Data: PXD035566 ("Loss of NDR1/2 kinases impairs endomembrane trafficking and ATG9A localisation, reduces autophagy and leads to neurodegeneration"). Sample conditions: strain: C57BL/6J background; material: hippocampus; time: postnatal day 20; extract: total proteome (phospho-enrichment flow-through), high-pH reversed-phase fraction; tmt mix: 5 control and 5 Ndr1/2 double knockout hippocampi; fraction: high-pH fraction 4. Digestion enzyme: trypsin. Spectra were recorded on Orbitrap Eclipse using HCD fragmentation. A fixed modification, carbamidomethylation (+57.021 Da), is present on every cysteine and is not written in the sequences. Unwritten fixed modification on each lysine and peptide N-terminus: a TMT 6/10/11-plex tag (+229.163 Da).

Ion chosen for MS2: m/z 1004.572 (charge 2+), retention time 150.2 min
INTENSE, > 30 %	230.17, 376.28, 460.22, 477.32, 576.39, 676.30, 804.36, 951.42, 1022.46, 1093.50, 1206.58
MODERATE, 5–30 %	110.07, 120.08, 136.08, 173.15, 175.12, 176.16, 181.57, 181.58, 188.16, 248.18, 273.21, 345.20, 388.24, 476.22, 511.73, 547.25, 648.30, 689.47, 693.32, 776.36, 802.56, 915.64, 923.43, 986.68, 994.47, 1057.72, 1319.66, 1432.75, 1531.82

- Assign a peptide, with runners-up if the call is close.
  N(+0.98)DSEQFAALLLVTK - very high

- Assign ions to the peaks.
  intact tag = 230.17; b8 = 1093.50; b5 = 804.36; b7 = 1022.46; b2 = 460.22; y1 = 376.28; b6 = 951.42; b9 = 1206.58; y2 = 477.32; b4 = 676.30; y3 = 576.39; b1 = 345.20; b10 = 1319.66; b3 = 547.25; y4 = 689.47; imm(F) = 120.08; a4 = 648.30; a5 = 776.36; a6 = 923.43; EQFA internal = 476.22; y5 = 802.56; y7 = 986.68; y6 = 915.64; a7 = 994.47; y8 = 1057.72; b11 = 1432.75; b12 = 1531.82